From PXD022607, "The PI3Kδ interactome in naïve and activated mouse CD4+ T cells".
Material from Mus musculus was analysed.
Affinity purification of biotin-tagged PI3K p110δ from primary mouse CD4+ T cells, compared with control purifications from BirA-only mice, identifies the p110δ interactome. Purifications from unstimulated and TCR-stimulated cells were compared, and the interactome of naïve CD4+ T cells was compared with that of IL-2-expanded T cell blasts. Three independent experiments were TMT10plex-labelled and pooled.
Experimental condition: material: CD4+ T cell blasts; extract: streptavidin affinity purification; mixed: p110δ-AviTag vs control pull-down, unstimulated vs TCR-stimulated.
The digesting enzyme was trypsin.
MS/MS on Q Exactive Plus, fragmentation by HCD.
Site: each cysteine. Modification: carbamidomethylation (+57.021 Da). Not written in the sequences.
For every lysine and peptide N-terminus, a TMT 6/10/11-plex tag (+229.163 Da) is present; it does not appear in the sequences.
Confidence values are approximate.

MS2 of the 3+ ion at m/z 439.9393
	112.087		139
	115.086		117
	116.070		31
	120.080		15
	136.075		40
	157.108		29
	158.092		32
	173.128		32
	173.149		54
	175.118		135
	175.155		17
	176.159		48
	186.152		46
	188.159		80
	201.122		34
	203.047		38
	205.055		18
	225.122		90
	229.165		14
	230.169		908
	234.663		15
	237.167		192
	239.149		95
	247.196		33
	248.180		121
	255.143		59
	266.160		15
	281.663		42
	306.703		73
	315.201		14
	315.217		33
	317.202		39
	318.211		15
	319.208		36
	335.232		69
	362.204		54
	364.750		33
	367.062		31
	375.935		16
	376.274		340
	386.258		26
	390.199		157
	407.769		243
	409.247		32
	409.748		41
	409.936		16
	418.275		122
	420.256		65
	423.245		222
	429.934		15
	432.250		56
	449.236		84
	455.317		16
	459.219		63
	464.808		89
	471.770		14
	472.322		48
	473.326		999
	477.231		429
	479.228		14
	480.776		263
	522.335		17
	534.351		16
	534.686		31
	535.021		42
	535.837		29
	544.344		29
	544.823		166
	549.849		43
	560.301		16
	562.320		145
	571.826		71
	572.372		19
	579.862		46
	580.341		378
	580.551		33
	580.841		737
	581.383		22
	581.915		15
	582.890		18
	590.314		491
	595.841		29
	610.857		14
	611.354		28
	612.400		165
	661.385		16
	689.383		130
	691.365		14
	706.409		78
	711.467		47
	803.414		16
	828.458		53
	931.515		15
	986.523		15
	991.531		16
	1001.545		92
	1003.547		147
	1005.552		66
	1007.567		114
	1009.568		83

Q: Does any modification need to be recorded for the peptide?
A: None.

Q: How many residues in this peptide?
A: Residues: 7.

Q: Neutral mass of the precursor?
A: 1316.796 Da = 3 × (m/z − 1.00728).

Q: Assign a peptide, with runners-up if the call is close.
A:
  CSLVRPK, 0.99

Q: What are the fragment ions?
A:
y2: 473.326
tag ion: 230.169
b3: 590.314
b2: 477.231
y1: 376.274
b5^2+: 423.245
y2^2+: 237.167
y3-NH3: 612.400
b1: 390.199
a3: 562.320
immonium R-NH3: 112.087
b4: 689.383
y6^2+: 464.808
a2: 449.236
y3-NH3^2+: 306.703
b2-H2O: 459.219
a1: 362.204
b5-NH3: 828.458
y4-NH3: 711.467
y3^2+: 315.217
y4^2+: 364.750
a4: 661.385
y2-H2O: 455.317
b6^2+: 471.770